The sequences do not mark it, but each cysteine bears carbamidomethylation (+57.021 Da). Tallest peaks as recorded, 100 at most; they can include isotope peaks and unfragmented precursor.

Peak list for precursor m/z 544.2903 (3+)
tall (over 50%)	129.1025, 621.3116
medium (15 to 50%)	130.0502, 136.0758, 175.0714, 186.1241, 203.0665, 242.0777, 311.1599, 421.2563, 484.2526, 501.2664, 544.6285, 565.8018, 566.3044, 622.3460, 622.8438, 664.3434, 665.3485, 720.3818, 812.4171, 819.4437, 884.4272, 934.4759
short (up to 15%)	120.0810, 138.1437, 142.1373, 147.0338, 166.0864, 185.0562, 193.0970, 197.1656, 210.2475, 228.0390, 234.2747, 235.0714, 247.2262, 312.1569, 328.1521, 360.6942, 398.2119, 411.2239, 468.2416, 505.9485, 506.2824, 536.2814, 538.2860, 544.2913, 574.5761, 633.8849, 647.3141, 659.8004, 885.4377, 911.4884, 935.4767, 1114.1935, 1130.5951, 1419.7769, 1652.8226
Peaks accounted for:
  175.0714 a(2)
  185.0562 b(2)-H2O
  186.1241 int. GK
  203.0665 b(2)
  242.0777 b(3)-H2O
  311.1599 y(5)++
  312.1569 int. PVD
  328.1521 y(3)
  360.6942 y(6)++
  411.2239 int. PVDV
  484.2526 y(4)
  501.2664 b(5)
  505.9485 y(14)+++
  506.2824 y(14)+++ iso1
  538.2860 parent-H2O+++
  544.2913 parent+++
  544.6285 parent+++ iso1
  565.8018 y(10)++
  566.3044 y(10)++ iso1
  621.3116 y(5)
  622.3460 y(11)++
  622.8438 y(11)++ iso1
  720.3818 y(6)
  812.4171 b(8)
  819.4437 y(7)
  911.4884 b(9)
  934.4759 y(8)
  935.4767 y(8) iso1
  1130.5951 y(10)
Call: DSGKLPVDVVHRPPD (0.99)
Modified residues: none
Formula: C71H115N21O23
Theoretical neutral mass: 1629.8475 Da
Precursor mass error: +1.0 ppm
Matched intensity: 59%
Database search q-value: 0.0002
From protein: Uncharacterized protein LOC113496134 (LOC113496134, A0A7E5VRY9)
Protein positions: 1036-1050
Organism: Trichoplusia ni
Residues the ladder does not order: G3-K4, P6-V7, P13-D15

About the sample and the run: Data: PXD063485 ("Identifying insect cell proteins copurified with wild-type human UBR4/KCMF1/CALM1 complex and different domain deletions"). The specimen is from Trichoplusia ni. The sample: strain: High Five cells; material: purified recombinant human UBR4/KCMF1/CALM1 complex with copurified insect proteins; extract: HisTrap affinity and size-exclusion purification. The proteins underwent Asp-N digestion. Acquisition: HCD on Orbitrap Exploris 480.